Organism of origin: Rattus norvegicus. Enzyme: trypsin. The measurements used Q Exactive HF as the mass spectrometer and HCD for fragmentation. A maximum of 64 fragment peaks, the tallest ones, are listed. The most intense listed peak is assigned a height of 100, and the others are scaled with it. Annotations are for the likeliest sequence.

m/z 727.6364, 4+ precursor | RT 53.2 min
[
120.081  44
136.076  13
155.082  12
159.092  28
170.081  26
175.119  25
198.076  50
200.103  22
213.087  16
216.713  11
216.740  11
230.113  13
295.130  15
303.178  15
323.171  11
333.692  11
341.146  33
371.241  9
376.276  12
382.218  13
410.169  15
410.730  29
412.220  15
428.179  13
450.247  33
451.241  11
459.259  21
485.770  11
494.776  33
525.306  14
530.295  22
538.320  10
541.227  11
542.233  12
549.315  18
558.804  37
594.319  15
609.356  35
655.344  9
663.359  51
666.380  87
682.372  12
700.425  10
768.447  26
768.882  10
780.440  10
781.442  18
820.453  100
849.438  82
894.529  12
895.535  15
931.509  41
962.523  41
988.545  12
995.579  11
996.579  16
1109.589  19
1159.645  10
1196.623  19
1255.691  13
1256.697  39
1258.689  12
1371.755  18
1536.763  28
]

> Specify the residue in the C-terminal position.
R, arginine.

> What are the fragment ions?
175.119 (y1 +R) | 303.178 (y2 +Q) | 450.247 (y3 +F) | 549.315 (y4 +V) | 663.359 (y5 +N) | 849.438 (y6 +W) | 962.523 (y7 +L) | 1109.589 (y8 +F) | 1196.623 (y9 +S) | 1536.763 (y12 +PDQ) | 768.882 (y12++) | 538.320 (b4) | 609.356 (b5 +A) | 666.380 (b6 +G) | 820.453 (b8 +PG) | 988.545 (b10 +PA) | 1371.755 (b15) | 155.082 (internal GP) | 200.103 (internal AAG) | 213.087 (internal PD) | 323.171 (internal PGPA) | 341.146 (internal PDQ) | 428.179 (internal PDQS) | 120.081 (imm. F) | 159.092 (imm. W)

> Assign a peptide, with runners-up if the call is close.
(+229.16)-PGPGAGPGPAAGAALPDQSFLWNVFQR (99%)